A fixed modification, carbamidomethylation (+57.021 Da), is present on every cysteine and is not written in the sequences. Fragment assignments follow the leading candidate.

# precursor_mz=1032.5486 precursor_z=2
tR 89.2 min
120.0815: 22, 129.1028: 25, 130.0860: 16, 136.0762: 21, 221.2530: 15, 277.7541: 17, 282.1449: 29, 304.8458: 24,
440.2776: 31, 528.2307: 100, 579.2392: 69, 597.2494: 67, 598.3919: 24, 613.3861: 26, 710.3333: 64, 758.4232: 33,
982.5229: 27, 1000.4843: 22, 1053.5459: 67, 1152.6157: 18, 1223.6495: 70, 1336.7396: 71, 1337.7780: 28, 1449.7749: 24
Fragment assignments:
y5+ 598.3919
y6+ +C 758.4232
y8+ +SH 982.5229
y9+ +A 1053.5459
y10+ +V 1152.6157
y11+ +A 1223.6495
y12+ +I 1336.7396
b5+ 528.2307
y1-H2O+ 129.1028
y1-NH3+ 130.0860
b6-H2O+ 597.2494
b7-H2O+ 710.3333
Proposed peptides:
1. [Gln->pyro-Glu]-QLSDTSIIAVASHCPLLQK - 90%
PTMs: cyclisation to pyroglutamate on the N-terminus | Chemical formula: C90H150N24O29S | Theoretical neutral mass: 2063.0721 Da | Mass error: +5.1 ppm | Intensity explained: 64% | Cleavages seen: 8 of 18 | Species: Homo sapiens

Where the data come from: The sample was sourced from Homo sapiens. Experimental condition: material: liver tissue; method: LC-MS/MS, Q Exactive HF. Peptides were generated by digestion with trypsin. Fragmented by HCD.